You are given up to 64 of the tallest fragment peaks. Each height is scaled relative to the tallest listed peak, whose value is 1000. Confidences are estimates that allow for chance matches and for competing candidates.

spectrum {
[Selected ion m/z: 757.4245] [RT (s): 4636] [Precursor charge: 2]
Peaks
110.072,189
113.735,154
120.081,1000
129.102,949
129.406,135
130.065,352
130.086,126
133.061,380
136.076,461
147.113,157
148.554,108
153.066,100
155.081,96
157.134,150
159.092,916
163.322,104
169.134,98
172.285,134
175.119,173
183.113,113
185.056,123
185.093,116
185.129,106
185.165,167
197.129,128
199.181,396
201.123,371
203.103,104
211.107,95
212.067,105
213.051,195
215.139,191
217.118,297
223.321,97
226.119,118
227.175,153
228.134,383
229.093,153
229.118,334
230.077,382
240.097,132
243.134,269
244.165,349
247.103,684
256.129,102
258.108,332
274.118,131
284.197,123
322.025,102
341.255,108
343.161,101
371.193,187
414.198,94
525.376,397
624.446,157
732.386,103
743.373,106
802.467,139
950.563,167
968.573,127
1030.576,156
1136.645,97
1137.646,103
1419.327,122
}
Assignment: KVIAIVEQSWLNN - 0.99
Modifications: none
Elemental formula: C69H112N18O20
Monoisotopic mass: 1512.8300 Da
Precursor error: +2.9 ppm
Share of listed intensity explained: 27%
Neutral mass: 1512.834 Da
Fragment assignments: y(1) = 133.061 | imm(W) = 159.092 | y(2)-H2O = 229.093 | y(2)-NH3 = 230.077 | y(2) = 247.103 | internal VIA = 284.197 | b(3) = 341.255 | y(3)-NH3 = 343.161 | b(5) = 525.376 | b(6) = 624.446 | b(9)-H2O = 950.563 | b(9) = 968.573 | b(10)-H2O = 1136.645 | b(10)-H2O 13C = 1137.646

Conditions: The protein sample was treated with trypsin for digestion. The instrument in this experiment was Q Exactive.